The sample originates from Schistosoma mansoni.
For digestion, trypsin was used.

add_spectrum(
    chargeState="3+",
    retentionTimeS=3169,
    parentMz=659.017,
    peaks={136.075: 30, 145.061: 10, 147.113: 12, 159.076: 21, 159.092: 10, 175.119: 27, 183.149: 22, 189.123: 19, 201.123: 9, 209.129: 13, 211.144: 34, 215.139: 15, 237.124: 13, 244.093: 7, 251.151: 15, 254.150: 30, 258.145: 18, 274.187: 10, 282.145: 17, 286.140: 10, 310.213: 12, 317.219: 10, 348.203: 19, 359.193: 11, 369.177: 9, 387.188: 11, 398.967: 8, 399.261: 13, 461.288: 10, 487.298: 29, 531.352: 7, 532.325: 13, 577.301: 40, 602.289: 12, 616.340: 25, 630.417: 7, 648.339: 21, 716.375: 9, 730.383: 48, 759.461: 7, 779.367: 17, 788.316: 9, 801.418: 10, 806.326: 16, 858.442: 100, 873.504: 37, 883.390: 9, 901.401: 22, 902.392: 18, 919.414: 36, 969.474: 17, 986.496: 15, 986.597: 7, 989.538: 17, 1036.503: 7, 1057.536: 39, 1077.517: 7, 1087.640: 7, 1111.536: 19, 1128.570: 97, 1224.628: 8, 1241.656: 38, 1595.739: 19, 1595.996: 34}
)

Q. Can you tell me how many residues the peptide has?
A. 19 residues in total.

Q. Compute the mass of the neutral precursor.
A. Neutral mass = 3 × (m/z − 1.00728) = 1974.029 Da.

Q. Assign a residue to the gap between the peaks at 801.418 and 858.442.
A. The spacing of 57.024 matches glycine (G), whose residue mass is 57.021.

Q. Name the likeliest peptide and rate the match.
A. N[+0.9840]GLTPLHLAAQGANENVVR
Chance of being right: 95%

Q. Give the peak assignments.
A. a2 = 145.06 | y1 = 175.12 | int(PL-CO) = 183.15 | int(PL) = 211.14 | int(LT) = 215.14 | int(NE) = 244.09 | int(LH) = 251.15 | a3 = 258.15 | y2 = 274.19 | b3 = 286.14 | int(PLH) = 348.20 | a4 = 359.19 | b4-H2O = 369.18 | b4 = 387.19 | int(PLHL) = 461.29 | y4 = 487.30 | int(PLHLA) = 532.33 | y5 = 616.34 | b7-H2O = 716.38 | y6 = 730.38 | y7 = 801.42 | y8 = 858.44 | y9-NH3 = 969.47 | y9 = 986.50 | b10 = 989.54 | y10 = 1057.54 | y11-NH3 = 1111.54 | y11 = 1128.57 | y12-NH3 = 1224.63 | y12 = 1241.66